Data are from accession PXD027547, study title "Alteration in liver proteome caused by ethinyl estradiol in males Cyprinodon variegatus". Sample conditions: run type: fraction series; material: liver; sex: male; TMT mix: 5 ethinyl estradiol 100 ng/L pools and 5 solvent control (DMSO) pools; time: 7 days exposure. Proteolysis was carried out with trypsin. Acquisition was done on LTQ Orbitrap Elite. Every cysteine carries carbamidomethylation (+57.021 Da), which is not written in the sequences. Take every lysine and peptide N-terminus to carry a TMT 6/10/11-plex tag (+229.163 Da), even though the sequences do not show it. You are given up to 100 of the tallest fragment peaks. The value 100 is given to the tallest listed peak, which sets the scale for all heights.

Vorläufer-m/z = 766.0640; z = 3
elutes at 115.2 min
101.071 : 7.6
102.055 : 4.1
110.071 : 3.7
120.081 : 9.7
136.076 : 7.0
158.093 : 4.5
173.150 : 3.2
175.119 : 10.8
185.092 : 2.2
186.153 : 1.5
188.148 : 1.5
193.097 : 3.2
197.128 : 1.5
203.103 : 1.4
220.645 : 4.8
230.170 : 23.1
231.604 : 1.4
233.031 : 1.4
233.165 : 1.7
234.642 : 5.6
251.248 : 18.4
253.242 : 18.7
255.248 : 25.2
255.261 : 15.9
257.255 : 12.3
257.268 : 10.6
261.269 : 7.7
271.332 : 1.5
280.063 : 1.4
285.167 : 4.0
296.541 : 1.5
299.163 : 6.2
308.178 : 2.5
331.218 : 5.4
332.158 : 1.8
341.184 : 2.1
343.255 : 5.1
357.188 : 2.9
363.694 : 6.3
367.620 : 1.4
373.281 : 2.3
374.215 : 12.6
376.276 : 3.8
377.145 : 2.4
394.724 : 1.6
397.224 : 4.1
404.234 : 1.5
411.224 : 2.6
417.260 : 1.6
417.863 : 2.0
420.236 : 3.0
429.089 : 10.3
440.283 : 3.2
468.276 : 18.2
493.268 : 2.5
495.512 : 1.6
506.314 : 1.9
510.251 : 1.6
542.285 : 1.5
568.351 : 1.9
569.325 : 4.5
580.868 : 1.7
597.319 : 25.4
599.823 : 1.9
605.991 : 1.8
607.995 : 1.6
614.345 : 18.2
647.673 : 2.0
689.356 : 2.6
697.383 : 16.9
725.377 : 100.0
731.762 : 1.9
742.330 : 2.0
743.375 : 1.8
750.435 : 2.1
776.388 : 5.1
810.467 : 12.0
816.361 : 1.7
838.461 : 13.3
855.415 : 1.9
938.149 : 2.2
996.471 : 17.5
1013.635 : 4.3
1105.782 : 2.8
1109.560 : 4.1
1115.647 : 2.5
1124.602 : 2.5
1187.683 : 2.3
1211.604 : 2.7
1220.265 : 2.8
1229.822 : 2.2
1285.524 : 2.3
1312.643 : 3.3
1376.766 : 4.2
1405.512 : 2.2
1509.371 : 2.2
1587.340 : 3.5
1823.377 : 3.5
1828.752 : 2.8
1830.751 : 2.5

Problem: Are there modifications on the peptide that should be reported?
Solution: Negative.

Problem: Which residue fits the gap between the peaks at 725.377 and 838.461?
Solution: The spacing comes out at 113.084. That corresponds to leucine or isoleucine (L/I), residue mass 113.084.

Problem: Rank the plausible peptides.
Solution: THEQLFTTLGYSSLDQAR
P(correct): 0.99
Next best: nothing close

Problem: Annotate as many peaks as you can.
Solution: {"imm(Q)": 101.071, "imm(E)": 102.055, "imm(H)": 110.071, "imm(F)": 120.081, "imm(Y)": 136.076, "y1-NH3": 158.093, "y1": 175.119, "int TT-H2O": 185.092, "int TT": 203.103, "cleaved tag": 230.170, "b2++": 234.642, "b3++": 299.163, "b1": 331.218, "y3-NH3": 357.188, "y3": 374.215, "b5-NH3++": 411.224, "a2": 440.283, "b2": 468.276, "b6++": 493.268, "a3": 569.325, "b3": 597.319, "y6": 689.356, "a4": 697.383, "b4": 725.377, "y7": 776.388, "a5": 810.467, "b5": 838.461, "y9": 996.471, "y10": 1109.560}

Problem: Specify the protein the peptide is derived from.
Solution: Serpin domain-containing protein (A0A3Q2DLZ7), residues 86 to 103.

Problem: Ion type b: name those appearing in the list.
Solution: b1, b2, b3, b4, b5 and b6.